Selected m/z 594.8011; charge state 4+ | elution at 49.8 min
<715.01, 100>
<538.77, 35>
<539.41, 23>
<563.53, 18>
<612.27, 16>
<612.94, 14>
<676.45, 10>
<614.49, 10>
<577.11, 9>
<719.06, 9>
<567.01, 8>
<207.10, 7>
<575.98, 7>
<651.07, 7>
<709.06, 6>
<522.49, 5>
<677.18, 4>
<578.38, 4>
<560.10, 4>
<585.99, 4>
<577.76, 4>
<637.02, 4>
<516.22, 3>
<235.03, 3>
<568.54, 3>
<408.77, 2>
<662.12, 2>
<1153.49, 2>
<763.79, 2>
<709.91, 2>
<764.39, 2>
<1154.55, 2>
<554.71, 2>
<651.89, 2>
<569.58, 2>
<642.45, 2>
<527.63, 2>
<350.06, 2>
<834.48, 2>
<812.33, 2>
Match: SFDWYLKNVFPNLHVPEDR [99%]
Modified residues: none; Theoretical neutral mass: 2375.1699 Da; Mass error: +2.3 ppm; Measured neutral mass: 2375.175 Da
Matched peaks:
<715.01, 100> y17^3
<538.77, 35> y9^2
<539.41, 23> ?
<563.53, 18> ?
<612.27, 16> y10^2
<612.94, 14> ?
<676.45, 10> y16^3
<614.49, 10> y15^3
<577.11, 9> b9^2
<719.06, 9> y12^2
<567.01, 8> ?
<207.10, 7> a2
<575.98, 7> ?
<651.07, 7> b10^2
<709.06, 6> ?
<522.49, 5> y13^3
<677.18, 4> ?
<578.38, 4> ?
<560.10, 4> y14^3
<585.99, 4> ?
<577.76, 4> ?
<637.02, 4> ?
<516.22, 3> y4
<235.03, 3> b2
<568.54, 3> ?
<408.77, 2> y10^3
<662.12, 2> y11^2
<1153.49, 2> b9
<763.79, 2> y18^3
<709.91, 2> ?
<764.39, 2> ?
<1154.55, 2> b9+i
<554.71, 2> ?
<651.89, 2> ?
<569.58, 2> ?
<642.45, 2> ?
<527.63, 2> ?
<350.06, 2> b3
<834.48, 2> ?
<812.33, 2> b6

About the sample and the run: Sample conditions: run type: standard; material: synthetic tryptic peptide pool. Fragmentation by CID; spectra measured on Orbitrap Fusion ETD. MS2 resolution: low (0.5 m/z tolerance). Sample: chemically synthesised peptides.